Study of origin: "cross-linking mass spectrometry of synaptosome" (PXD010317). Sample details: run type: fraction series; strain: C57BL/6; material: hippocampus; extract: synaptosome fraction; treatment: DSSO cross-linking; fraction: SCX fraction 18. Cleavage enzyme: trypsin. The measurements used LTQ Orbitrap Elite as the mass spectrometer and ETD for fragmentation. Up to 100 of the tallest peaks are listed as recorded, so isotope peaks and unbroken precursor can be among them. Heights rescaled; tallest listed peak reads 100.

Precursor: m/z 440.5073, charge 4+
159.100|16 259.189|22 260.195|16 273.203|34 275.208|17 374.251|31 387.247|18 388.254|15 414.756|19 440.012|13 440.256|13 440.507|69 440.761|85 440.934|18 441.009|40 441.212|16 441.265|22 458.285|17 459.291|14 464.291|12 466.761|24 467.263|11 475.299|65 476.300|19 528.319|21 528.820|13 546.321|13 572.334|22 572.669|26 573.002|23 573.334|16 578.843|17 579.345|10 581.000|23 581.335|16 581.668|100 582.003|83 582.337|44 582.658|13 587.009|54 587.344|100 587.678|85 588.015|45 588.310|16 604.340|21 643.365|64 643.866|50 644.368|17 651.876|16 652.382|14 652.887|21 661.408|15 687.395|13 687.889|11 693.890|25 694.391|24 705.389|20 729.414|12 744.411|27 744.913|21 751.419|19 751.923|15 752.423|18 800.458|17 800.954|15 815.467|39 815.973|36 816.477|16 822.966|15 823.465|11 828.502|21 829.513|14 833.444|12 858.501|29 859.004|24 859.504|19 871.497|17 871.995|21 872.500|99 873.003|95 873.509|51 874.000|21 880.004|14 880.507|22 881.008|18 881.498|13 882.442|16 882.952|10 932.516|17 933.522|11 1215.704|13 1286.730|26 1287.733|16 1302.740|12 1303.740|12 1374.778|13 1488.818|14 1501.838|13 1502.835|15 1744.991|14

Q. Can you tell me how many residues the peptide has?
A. The peptide has 16 residues.

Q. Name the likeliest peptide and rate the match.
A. VRTTETQVLVASAQKK
Confidence in the match: 0.99

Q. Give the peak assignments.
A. z2 at 259.189 | z2+1 at 260.195 | c2 at 273.203 | y2 at 275.208 | c3 at 374.251 | z3 at 387.247 | z3+1 at 388.254 | z8^2+ at 414.756 | precursor^4+ at 440.507 | precursor^4+ isotope at 440.761 | precursor^4+ 2nd isotope at 441.009 | z4 at 458.285 | z4+1 at 459.291 | z9^2+ at 464.291 | c8^2+ at 466.761 | c8^2+ isotope at 467.263 | c4 at 475.299 | c4 isotope at 476.300 | z10^2+ at 528.319 | z10^2+ isotope at 528.820 | z5+1 at 546.321 | precursor^3+ at 587.009 | precursor^3+ isotope at 587.344 | precursor^3+ 2nd isotope at 587.678 | precursor^3+ 3rd isotope at 588.015 | c5 at 604.340 | z12^2+ at 643.365 | z12^2+ isotope at 643.866 | z12^2+ 2nd isotope at 644.368 | c12^2+ at 651.876 | c12^2+ isotope at 652.382 | c12^2+ 2nd isotope at 652.887 | c13^2+ at 687.395 | z13^2+ at 693.890 | z13^2+ isotope at 694.391 | c6 at 705.389 | z14^2+ at 744.411 | z14^2+ isotope at 744.913 | c14^2+ at 751.419 | c14^2+ isotope at 751.923 | c14^2+ 2nd isotope at 752.423 | c15^2+ at 815.467 | c15^2+ isotope at 815.973 | c15^2+ 2nd isotope at 816.477 | z8 at 828.502 | z8+1 at 829.513 | c7 at 833.444 | precursor^2+ at 880.004 | precursor^2+ isotope at 880.507 | precursor^2+ 2nd isotope at 881.008 | c8 at 932.516 | c8 isotope at 933.522 | c11 at 1215.704 | z12+1 at 1286.730 | z12+1 isotope at 1287.733 | c12 at 1302.740 | c12 isotope at 1303.740 | z14+1 at 1488.818 | c14 at 1501.838 | c14 isotope at 1502.835

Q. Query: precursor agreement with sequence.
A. Compared with the calculated m/z (440.5073), the error amounts to +0.1 ppm.

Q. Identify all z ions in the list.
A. z2, z3, z4, z8, z9, z10, z12, z13 and z14.